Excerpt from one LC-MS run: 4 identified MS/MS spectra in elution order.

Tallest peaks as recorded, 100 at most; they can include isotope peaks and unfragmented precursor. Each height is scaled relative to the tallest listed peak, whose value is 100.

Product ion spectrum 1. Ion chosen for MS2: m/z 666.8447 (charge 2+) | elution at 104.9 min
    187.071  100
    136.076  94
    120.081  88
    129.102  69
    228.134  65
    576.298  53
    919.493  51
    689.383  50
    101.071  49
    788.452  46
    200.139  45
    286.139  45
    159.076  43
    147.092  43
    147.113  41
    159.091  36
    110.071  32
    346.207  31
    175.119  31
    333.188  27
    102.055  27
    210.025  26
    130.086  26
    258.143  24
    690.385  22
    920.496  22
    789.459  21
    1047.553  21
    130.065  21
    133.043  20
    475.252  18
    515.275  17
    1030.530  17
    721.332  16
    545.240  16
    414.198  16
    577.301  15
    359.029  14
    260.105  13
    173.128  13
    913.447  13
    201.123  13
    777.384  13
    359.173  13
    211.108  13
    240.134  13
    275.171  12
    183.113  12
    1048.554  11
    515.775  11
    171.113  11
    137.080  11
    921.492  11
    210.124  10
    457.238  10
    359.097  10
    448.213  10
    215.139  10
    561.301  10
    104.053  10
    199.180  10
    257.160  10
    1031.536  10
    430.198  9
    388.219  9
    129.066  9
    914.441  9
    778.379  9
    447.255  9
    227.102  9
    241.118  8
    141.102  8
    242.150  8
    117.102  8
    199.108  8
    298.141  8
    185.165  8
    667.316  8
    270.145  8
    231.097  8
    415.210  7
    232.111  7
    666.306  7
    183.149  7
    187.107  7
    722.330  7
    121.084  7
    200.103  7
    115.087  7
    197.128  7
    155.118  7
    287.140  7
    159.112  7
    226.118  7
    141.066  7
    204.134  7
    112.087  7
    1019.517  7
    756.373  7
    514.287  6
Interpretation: DAVQMVITEAQK (confident)
Theoretical neutral mass: 1331.6755 Da
Marked peaks:
* 147.11 = y(1)
* 275.17 = y(2)
* 346.21 = y(3)
* 475.25 = y(4)
* 576.30 = y(5)
* 689.38 = y(6)
* 788.45 = y(7)
* 919.49 = y(8)
* 1047.55 = y(9)
* 187.07 = b(2)
* 286.14 = b(3)
* 414.20 = b(4)
* 545.24 = b(5)
* 129.10 = y(1)-18
* 130.09 = y(1)-17
* 257.16 = y(2)-18
* 457.24 = y(4)-18
* 1030.53 = y(9)-17
* 515.28 = y(9)-18^2
* 159.08 = a(2)
* 258.14 = a(3)
* 359.17 = internal VQM
* 101.07 = imm(Q)
* 102.06 = imm(E)
* 104.05 = imm(M)
* 287.14 = b(3) 13C
* 515.78 = y(9)-18^2 13C
* 577.30 = y(5) 13C
* 690.39 = y(6) 13C
* 789.46 = y(7) 13C
* 920.50 = y(8) 13C
* 921.49 = y(8) 13C2
* 1031.54 = y(9)-17 13C
* 1048.55 = y(9) 13C

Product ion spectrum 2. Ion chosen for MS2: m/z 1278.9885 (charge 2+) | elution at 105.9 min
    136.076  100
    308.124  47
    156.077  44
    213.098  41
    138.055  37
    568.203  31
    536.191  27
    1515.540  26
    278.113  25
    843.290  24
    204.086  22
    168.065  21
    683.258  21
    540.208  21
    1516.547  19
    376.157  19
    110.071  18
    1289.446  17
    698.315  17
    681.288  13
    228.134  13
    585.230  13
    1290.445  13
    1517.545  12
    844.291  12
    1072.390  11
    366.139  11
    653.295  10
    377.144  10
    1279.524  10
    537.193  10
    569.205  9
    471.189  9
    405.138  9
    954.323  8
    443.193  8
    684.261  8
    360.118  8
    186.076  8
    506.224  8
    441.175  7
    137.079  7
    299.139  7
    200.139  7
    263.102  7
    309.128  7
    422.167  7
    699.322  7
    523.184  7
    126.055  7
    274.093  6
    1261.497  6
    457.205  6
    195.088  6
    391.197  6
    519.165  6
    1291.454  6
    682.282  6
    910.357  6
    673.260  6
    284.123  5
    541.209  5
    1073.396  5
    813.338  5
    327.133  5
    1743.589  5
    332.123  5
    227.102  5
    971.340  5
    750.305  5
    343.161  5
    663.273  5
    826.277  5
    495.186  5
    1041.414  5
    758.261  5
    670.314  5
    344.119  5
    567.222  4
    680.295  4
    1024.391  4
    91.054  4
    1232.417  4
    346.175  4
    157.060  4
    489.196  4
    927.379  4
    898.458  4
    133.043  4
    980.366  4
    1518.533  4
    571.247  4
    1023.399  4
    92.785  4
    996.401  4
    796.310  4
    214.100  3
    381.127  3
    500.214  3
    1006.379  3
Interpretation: SGYYNLDGGNPEGC[Carbamidomethyl]TQC[Carbamidomethyl]FC[Carbamidomethyl]YGH as its M+1 isotope (fairly confident)
Theoretical neutral mass: 2554.9576 Da
Marked peaks:
* 156.08 = y(1)
* 213.10 = y(2)
* 376.16 = y(3)
* 536.19 = y(4)
* 683.26 = y(5)
* 843.29 = y(6)
* 971.34 = y(7)
* 1072.39 = y(8)
* 1232.42 = y(9)
* 1289.45 = y(10)
* 1515.54 = y(12)
* 758.26 = y(12)^2
* 308.12 = b(3)
* 471.19 = b(4)
* 585.23 = b(5)
* 698.32 = b(6)
* 813.34 = b(7)
* 927.38 = b(9)
* 1041.41 = b(10)
* 195.09 = y(2)-18
* 954.32 = y(7)-17
* 567.22 = b(5)-18
* 568.20 = b(5)-17
* 680.30 = b(6)-18
* 681.29 = b(6)-17
* 796.31 = b(7)-17
* 910.36 = b(9)-17
* 1023.40 = b(10)-18
* 1024.39 = b(10)-17
* 443.19 = a(4)
* 670.31 = a(6)
* 200.14 = internal NL-28
* 227.10 = internal PE
* 228.13 = internal NL
* 278.11 = internal YN
* 284.12 = internal PEG
* 299.14 = internal YY-28
* 327.13 = internal YY
* 343.16 = internal NLD
* 344.12 = internal DGGN
* 391.20 = internal YNL
* 441.18 = internal YYN
* 506.22 = internal YNLD
* 673.26 = internal PEGC[Carbamidomethyl]TQ
* 110.07 = imm(H)
* 133.04 = imm(C(cam))
* 136.08 = imm(Y)
* 137.08 = imm(Y) 13C
* 214.10 = y(2) 13C
* 309.13 = b(3) 13C
* 537.19 = y(4) 13C
* 569.21 = b(5)-17 13C
* 684.26 = y(5) 13C
* 699.32 = b(6) 13C
* 844.29 = y(6) 13C
* 1073.40 = y(8) 13C
* 1290.45 = y(10) 13C
* 1291.45 = y(10) 13C2
* 1516.55 = y(12) 13C
* 1517.55 = y(12) 13C2

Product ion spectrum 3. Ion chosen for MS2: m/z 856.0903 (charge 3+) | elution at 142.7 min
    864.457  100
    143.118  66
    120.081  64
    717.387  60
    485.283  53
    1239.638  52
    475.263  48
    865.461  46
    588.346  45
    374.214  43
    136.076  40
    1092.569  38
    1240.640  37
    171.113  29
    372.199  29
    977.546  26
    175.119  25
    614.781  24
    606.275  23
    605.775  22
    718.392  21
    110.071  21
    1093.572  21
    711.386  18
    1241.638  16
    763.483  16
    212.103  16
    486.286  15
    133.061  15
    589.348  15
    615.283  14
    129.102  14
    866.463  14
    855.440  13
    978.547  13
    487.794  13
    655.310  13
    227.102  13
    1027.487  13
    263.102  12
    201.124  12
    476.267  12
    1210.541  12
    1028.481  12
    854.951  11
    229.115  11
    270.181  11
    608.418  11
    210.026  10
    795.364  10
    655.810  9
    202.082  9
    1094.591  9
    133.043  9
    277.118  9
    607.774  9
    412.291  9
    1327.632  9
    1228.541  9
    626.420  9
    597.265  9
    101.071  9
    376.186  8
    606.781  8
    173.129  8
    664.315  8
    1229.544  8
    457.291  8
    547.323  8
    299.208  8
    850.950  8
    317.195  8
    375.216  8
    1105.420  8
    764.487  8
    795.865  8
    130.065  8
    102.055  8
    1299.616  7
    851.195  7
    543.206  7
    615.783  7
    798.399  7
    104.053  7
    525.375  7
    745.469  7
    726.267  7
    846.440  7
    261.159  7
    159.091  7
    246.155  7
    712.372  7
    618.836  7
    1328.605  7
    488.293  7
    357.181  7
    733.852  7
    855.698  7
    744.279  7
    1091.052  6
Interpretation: TNRIPESGGDNSVFDIFELTGAAR (confident)
Theoretical neutral mass: 2565.2459 Da
Marked peaks:
* 175.12 = y(1)
* 246.16 = y(2)
* 317.20 = y(3)
* 374.21 = y(4)
* 475.26 = y(5)
* 588.35 = y(6)
* 717.39 = y(7)
* 864.46 = y(8)
* 977.55 = y(9)
* 1092.57 = y(10)
* 1239.64 = y(11)
* 372.20 = b(3)
* 485.28 = b(4)
* 711.39 = b(6)
* 798.40 = b(7)
* 1027.49 = b(10)
* 1228.54 = b(12)
* 614.78 = b(12)^2
* 1327.63 = b(13)
* 664.32 = b(13)^2
* 795.36 = b(15)^2
* 846.44 = y(8)-18
* 1210.54 = b(12)-18
* 605.78 = b(12)-18^2
* 606.28 = b(12)-17^2
* 655.31 = b(13)-18^2
* 457.29 = a(4)
* 202.08 = internal NS
* 227.10 = internal PE
* 261.16 = internal IF
* 263.10 = internal FD
* 277.12 = internal FE
* 376.19 = internal FDI
* 543.21 = internal PESGGD
* 102.06 = imm(E)
* 120.08 = imm(F)
* 375.22 = y(4) 13C
* 476.27 = y(5) 13C
* 486.29 = b(4) 13C
* 589.35 = y(6) 13C
* 606.78 = b(12)-17^2 13C
* 615.28 = b(12)^2 13C
* 615.78 = b(12)^2 13C2
* 655.81 = b(13)-18^2 13C
* 718.39 = y(7) 13C
* 795.87 = b(15)^2 13C
* 865.46 = y(8) 13C
* 866.46 = y(8) 13C2
* 978.55 = y(9) 13C
* 1093.57 = y(10) 13C
* 1229.54 = b(12) 13C
* 1240.64 = y(11) 13C
* 1241.64 = y(11) 13C2

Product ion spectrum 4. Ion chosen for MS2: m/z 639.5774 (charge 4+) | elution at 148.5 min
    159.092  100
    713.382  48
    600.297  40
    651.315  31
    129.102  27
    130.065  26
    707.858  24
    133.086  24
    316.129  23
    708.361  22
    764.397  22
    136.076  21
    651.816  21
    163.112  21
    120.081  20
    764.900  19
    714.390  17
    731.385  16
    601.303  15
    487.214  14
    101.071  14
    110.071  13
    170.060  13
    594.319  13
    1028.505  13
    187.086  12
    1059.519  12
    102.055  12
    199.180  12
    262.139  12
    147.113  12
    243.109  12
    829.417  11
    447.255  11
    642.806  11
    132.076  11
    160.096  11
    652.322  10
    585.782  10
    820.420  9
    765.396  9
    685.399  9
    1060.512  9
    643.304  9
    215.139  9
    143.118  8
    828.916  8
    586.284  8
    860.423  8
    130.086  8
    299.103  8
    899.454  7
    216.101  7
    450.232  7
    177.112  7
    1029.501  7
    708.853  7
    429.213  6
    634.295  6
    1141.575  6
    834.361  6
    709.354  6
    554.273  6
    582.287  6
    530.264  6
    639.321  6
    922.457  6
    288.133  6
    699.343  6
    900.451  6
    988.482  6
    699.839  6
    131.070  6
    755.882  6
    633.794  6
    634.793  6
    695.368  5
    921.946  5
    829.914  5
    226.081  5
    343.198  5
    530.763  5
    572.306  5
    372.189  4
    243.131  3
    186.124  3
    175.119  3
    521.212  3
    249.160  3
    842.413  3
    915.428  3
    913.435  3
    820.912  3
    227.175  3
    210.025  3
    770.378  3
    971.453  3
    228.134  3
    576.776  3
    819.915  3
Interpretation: GGKEDLIWELLNQAQEHFGKDK (confident)
Theoretical neutral mass: 2554.2816 Da
Marked peaks:
* 147.11 = y(1)
* 262.14 = y(2)
* 447.26 = y(4)
* 594.32 = y(5)
* 731.39 = y(6)
* 860.42 = y(7)
* 988.48 = y(8)
* 1059.52 = y(9)
* 530.26 = y(9)^2
* 651.32 = y(11)^2
* 707.86 = y(12)^2
* 764.40 = y(13)^2
* 828.92 = y(14)^2
* 921.95 = y(15)^2
* 372.19 = b(4)
* 487.21 = b(5)
* 600.30 = b(6)
* 713.38 = b(7)
* 899.45 = b(8)
* 450.23 = b(8)^2
* 1028.51 = b(9)
* 1141.58 = b(10)
* 129.10 = y(1)-18
* 130.09 = y(1)-17
* 842.41 = y(7)-18
* 971.45 = y(8)-17
* 585.78 = y(10)-17^2
* 642.81 = y(11)-17^2
* 699.34 = y(12)-17^2
* 755.88 = y(13)-17^2
* 819.92 = y(14)-18^2
* 913.44 = y(15)-17^2
* 582.29 = b(6)-18
* 695.37 = b(7)-18
* 572.31 = a(6)
* 186.12 = internal GK
* 199.18 = internal LI-28
* 215.14 = internal EL-28
* 227.18 = internal LI
* 228.13 = internal LN
* 243.11 = internal NQ
* 243.13 = internal EL
* 288.13 = internal WE-28
* 316.13 = internal WE
* 429.21 = internal IWE
* 101.07 = imm(Q)
* 102.06 = imm(E)
* 110.07 = imm(H)
* 120.08 = imm(F)
* 159.09 = imm(W)
* 160.10 = imm(W) 13C
* 530.76 = y(9)^2 13C
* 586.28 = y(10)-17^2 13C
* 601.30 = b(6) 13C
* 643.30 = y(11)-17^2 13C
* 651.82 = y(11)^2 13C
* 652.32 = y(11)^2 13C2
* 699.84 = y(12)-17^2 13C
* 708.36 = y(12)^2 13C
* 714.39 = b(7) 13C
* 764.90 = y(13)^2 13C
* 765.40 = y(13)^2 13C2
* 829.42 = y(14)^2 13C
* 829.91 = y(14)^2 13C2
* 900.45 = b(8) 13C
* 1029.50 = b(9) 13C

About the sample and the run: The biological source of the sample is Homo sapiens. These are HCD spectra.